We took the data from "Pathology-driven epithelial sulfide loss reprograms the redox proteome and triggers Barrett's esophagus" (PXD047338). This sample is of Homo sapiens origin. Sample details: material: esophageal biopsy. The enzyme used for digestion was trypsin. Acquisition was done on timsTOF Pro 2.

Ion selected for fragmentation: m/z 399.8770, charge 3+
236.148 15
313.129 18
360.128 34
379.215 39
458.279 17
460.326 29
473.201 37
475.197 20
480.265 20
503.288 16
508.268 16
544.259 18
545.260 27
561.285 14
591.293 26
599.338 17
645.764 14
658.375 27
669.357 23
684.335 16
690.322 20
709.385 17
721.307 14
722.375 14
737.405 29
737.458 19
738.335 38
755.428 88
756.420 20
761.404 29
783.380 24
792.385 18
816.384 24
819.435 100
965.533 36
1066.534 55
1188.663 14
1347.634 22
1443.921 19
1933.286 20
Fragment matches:
360.128,internal PDM[Oxidation]
379.215,b3
460.326,y4
591.293,b5
721.307,b6-NH3
722.375,y6
738.335,b6
819.435,y7
1066.534,y9-H2O
Peptide candidates: {"LQHPDM[Oxidation]LVTK": 0.90}
Calculated monoisotopic mass: 1196.6223 Da
Mass error: -11.0 ppm
Matched intensity: 33%
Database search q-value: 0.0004
Observed mass: 1196.609 Da